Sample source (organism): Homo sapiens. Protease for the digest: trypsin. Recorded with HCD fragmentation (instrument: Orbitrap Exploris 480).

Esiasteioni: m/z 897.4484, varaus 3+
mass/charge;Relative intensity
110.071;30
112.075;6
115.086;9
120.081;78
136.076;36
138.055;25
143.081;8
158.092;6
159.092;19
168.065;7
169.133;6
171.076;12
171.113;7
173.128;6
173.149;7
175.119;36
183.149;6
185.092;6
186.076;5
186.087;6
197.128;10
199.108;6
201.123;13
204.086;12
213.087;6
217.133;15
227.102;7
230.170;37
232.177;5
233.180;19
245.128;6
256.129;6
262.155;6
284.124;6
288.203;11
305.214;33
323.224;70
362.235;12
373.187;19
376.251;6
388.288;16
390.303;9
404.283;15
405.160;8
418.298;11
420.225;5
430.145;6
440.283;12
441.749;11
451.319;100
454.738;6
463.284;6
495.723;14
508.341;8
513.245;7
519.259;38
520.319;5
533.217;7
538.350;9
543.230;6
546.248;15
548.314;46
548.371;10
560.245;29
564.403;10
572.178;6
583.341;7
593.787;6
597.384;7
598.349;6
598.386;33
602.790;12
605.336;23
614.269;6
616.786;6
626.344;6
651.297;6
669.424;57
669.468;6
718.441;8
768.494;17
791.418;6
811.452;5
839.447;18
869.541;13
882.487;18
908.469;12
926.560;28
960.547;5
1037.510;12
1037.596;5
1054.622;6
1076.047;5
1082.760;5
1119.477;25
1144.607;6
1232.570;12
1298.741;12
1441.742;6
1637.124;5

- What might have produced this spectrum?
  [TMTpro]-GWGPHC[Trioxidation]EIC[Carbamidomethyl]PFQGTVAFK[TMTpro] (strong)

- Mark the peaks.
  {"451.319": "y1", "120.081": "Imm-F", "669.424": "y3", "548.314": "b2", "305.214": "tag ion", "598.386": "y2", "110.071": "Imm-H", "560.245": "b7^2", "926.560": "y6", "1119.477": "b7", "605.336": "b3", "373.187": "internal-PFQ", "159.092": "Imm-W", "839.447": "b5", "768.494": "y4", "217.133": "internal-PF-CO", "495.723": "b6^2", "869.541": "y5", "201.123": "internal-TV", "1298.741": "y9", "362.235": "b1", "1232.570": "b8", "405.160": "internal-C[Carbamidomethyl]PF", "533.217": "internal-C[Carbamidomethyl]PFQ", "171.113": "internal-VA", "616.786": "b8^2", "158.092": "internal-QG-CO", "173.128": "internal-TV-CO", "1441.742": "y10-NH3", "1054.622": "y7", "245.128": "internal-PF", "186.087": "internal-QG", "420.225": "b5^2", "520.319": "a2", "1037.596": "y7-NH3", "811.452": "a5"}